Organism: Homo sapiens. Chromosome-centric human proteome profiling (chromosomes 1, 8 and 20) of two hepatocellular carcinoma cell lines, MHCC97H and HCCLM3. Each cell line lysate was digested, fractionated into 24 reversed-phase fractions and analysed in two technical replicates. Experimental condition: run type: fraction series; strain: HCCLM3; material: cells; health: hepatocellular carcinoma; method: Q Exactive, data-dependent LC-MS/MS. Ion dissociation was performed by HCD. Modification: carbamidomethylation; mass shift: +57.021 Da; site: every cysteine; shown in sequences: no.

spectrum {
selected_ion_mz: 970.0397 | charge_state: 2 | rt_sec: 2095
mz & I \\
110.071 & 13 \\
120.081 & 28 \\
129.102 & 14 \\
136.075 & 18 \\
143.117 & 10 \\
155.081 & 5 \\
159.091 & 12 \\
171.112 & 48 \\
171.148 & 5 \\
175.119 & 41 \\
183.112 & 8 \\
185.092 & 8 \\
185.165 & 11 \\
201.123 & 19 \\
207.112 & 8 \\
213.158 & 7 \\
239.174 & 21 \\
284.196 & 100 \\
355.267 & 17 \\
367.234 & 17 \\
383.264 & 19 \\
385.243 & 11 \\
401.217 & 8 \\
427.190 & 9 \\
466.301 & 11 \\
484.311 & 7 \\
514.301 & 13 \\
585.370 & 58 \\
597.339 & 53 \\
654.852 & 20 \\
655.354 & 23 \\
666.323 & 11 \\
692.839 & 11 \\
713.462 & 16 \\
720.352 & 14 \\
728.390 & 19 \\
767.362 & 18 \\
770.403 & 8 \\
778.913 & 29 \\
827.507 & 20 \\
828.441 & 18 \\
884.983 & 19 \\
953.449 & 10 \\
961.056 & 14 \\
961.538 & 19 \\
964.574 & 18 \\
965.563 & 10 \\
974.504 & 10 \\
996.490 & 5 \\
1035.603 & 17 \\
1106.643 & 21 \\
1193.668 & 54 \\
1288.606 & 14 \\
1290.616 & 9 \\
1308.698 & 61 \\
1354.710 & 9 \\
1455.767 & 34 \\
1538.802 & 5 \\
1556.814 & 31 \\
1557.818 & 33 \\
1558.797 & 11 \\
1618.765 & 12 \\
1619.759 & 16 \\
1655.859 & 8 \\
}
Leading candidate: VALVTFN[Deamidated]SAAHNKPSLIR
Estimated confidence: 99%
Modifications: deamidation on N7
Precursor error: -2.0 ppm
Intensity explained: 74%
Backbone bonds with an ion: 14 of 17
Protein match: Cullin-associated NEDD8-dissociated protein 1 (CAND1, Q86VP6)
Order not fixed by the main ion series: V1-A2, P14-S15
Fragment assignments:
H immonium: 110.071
F immonium: 120.081
a2: 143.117
b2: 171.112
y1: 175.119
int. VT-H2O: 183.112
int. PS: 185.092
int. LV-CO: 185.165
int. VT: 201.123
int. LV: 213.158
b3: 284.196
a4: 355.267
b4: 383.264
int. ALVT: 385.243
b5-H2O: 466.301
b5: 484.311
y5: 585.370
y11^2: 597.339
y12^2: 654.852
y12^2 isotope: 655.354
y6: 713.462
y13^2: 728.390
y14-NH3^2: 770.403
y14^2: 778.913
y7: 827.507
y15^2: 828.441
y16^2: 884.983
y8: 964.574
y9: 1035.603
y10: 1106.643
y11: 1193.668
y12: 1308.698
b13: 1354.710
y13: 1455.767
b15: 1538.802
y14: 1556.814
y14 isotope: 1557.818